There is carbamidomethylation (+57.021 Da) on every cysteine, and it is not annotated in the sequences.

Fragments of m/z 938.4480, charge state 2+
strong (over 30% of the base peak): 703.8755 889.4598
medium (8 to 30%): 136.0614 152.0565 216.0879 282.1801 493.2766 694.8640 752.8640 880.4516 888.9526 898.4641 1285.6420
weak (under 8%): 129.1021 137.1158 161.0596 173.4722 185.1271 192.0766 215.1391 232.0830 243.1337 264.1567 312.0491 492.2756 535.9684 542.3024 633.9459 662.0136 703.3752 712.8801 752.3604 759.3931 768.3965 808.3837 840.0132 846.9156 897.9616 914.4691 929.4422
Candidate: LEEPPELNR(+10)QS(ph)PNPR(+10) (very strong)
Monoisotopic mass: 1874.8791 Da; Explained intensity: 55%; Cleavages seen: 5 of 14; Neutral mass: 1874.881 Da; Residues whose order the peaks leave open: L1-E2, P4-S11, P12-N13
Fragment ions: 185.1271 y1; 215.1391 a2; 243.1337 b2; 282.1801 y2; 493.2766 y4; 542.3024 y9-H3PO4 2+; 703.8755 y12-H3PO4 2+; 752.8640 y12 2+; 768.3965 y13-H3PO4 2+; 889.4598 precursor-H3PO4 2+; 929.4422 precursor-H2O 2+; 1285.6420 b11-H3PO4

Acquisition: Sample from Homo sapiens. Mass spectrometer used: Orbitrap Fusion.